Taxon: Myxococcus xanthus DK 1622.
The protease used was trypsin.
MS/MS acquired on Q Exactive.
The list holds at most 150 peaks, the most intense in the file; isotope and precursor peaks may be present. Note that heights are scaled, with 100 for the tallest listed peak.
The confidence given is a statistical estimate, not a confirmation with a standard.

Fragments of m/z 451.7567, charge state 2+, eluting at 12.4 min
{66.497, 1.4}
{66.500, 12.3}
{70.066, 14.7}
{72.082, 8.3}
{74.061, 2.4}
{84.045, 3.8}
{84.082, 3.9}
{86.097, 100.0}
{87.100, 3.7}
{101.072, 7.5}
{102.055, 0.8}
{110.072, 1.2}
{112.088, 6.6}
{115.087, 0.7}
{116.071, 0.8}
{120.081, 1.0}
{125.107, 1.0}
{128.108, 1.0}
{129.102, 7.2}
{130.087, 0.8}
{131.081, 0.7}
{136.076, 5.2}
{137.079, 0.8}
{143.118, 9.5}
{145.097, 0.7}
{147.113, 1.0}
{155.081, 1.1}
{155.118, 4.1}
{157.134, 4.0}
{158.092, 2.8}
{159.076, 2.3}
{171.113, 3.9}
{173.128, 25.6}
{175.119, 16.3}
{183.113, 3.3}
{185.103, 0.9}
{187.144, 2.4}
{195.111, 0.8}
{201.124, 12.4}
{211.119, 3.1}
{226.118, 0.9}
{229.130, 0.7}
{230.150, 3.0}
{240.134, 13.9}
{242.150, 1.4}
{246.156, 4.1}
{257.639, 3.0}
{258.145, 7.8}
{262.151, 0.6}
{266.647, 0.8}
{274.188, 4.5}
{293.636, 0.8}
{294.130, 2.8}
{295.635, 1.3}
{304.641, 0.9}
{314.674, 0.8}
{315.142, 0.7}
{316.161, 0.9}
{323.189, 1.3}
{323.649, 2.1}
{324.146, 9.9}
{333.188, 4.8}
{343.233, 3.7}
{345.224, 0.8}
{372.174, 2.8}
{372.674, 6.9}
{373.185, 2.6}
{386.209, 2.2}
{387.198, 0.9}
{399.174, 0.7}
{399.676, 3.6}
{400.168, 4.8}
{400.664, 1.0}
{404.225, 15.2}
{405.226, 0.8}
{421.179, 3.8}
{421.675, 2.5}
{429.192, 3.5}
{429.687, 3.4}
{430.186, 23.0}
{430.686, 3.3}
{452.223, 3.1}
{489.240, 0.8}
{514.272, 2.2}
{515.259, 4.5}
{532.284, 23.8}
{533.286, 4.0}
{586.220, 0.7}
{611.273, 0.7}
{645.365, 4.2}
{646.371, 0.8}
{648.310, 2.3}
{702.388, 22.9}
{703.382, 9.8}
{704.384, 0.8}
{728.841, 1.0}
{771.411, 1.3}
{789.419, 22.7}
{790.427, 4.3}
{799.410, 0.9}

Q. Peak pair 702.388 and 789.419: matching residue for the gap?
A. It works out to 87.031, which fits serine (S) (residue mass 87.032).

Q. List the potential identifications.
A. LSGLQASAR - very high

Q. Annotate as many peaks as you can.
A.
* 84.045 = imm. Q-NH3
* 86.097 = imm. L/I
* 87.100 = imm. L/I M+1
* 101.072 = imm. Q
* 112.088 = imm. R-NH3
* 131.081 = AS-CO internal
* 143.118 = GL-CO internal
* 158.092 = y1-NH3+
* 159.076 = AS internal
* 171.113 = GL internal
* 173.128 = a2+
* 175.119 = y1+
* 183.113 = b2-H2O+
* 201.124 = b2+
* 229.130 = y2-NH3+
* 230.150 = a3+
* 240.134 = b3-H2O+
* 242.150 = LQ internal
* 246.156 = y2+
* 257.639 = y5-H2O++
* 258.145 = b3+
* 266.647 = y5++
* 314.674 = y6-NH3++
* 316.161 = y3-NH3+
* 323.189 = y6++
* 333.188 = y3+
* 387.198 = y4-NH3+
* 404.225 = y4+
* 405.226 = y4+ M+1
* 514.272 = y5-H2O+
* 515.259 = y5-NH3+
* 532.284 = y5+
* 533.286 = y5+ M+1
* 645.365 = y6+
* 646.371 = y6+ M+1
* 702.388 = y7+
* 771.411 = y8-H2O+
* 789.419 = y8+
* 790.427 = y8+ M+1

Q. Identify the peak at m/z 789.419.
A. Peak at m/z 789.419, assigned y8+: the last 8 residues (SGLQASAR), charge 1+.

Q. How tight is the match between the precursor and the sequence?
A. Against the calculated m/z of 451.7563, the error is +0.8 ppm.

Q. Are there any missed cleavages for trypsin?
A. The peptide contains none.

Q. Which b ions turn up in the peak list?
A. b2 and b3.